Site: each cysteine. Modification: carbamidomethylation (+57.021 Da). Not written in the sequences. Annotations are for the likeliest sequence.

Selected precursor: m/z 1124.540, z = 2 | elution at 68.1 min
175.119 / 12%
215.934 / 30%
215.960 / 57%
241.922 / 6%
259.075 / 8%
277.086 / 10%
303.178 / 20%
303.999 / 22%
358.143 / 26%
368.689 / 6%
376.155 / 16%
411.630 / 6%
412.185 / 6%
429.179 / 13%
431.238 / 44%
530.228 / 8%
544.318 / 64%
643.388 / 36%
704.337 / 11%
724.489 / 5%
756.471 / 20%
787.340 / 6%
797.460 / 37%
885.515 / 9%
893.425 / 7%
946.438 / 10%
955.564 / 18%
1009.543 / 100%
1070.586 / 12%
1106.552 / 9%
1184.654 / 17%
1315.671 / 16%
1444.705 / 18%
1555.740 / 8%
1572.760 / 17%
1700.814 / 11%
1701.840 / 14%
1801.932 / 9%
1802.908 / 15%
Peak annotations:
175.119  y1 +R
303.178  y2 +Q
431.238  y3 +Q
544.318  y4 +L
643.388  y5 +V
756.471  y6 +L
955.564  y8 +AQ
1070.586  y9 +D
1184.654  y10 +N
1315.671  y11 +M
1444.705  y12 +E
1572.760  y13 +Q
1700.814  y14 +Q
277.086  b2 +EM[Oxidation]
376.155  b3 +V
1555.740  y13-NH3
259.075  b2-H2O
358.143  b3-H2O
429.179  b4-H2O
530.228  b5-H2O
787.340  b7-NH3
Plausible peptides:
* EM[Oxidation]VATQQEMNDAQLVLQQR: very high
Elemental formula: C91H154N28O34S2 | Calculated monoisotopic mass: 2247.0624 Da | Source protein: NADH dehydrogenase [ubiquinone] 1 beta subcomplex subunit 7 (NDUFB7, Q02368) | Location: 38-56 | Taxon: Bos taurus | Observed mass: 2247.065 Da | Order not shown by the fragments: E1-M2, A4-T5, A12-Q13

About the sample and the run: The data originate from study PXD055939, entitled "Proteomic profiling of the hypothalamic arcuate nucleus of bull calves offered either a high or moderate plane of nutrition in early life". The sample is from Bos taurus. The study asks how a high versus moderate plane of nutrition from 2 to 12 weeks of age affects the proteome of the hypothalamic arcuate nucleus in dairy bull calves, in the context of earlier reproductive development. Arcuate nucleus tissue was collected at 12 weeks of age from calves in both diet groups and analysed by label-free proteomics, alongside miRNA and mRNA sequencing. Digest: trypsin. Recorded with HCD fragmentation (instrument: Q Exactive HF).